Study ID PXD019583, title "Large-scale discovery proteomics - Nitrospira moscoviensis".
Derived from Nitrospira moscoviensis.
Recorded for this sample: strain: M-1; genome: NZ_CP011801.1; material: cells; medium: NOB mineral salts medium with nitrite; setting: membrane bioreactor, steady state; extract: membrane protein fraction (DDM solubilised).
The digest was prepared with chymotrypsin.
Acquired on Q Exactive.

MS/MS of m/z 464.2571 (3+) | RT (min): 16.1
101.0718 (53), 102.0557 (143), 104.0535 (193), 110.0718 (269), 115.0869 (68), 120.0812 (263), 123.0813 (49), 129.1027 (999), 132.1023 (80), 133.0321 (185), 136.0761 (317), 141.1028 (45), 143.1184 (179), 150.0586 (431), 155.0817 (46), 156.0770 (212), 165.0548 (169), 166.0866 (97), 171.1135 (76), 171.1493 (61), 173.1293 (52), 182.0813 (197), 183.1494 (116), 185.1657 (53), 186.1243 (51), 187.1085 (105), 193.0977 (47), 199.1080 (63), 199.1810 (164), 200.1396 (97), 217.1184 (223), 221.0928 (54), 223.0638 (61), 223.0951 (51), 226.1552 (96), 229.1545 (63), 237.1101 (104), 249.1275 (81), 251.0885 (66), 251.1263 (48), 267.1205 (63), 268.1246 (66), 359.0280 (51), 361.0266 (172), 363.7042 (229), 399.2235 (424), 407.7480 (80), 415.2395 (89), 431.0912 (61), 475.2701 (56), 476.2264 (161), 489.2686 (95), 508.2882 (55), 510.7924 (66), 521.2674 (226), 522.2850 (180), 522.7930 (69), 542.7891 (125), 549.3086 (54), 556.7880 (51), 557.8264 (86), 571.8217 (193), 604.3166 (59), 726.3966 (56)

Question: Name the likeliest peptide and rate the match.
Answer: RFGDKPKDVVVM
How sure: 99%

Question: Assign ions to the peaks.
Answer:
* 150.0586 = y1
* 120.0812 = immonium F
* 104.0535 = immonium M
* 571.8217 = b10 2+
* 522.2850 = b9 2+
* 476.2264 = b4
* 415.2395 = b7 2+
* 249.1275 = y2
* 604.3166 = b5

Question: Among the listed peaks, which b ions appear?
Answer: b4, b5, b7, b9 and b10.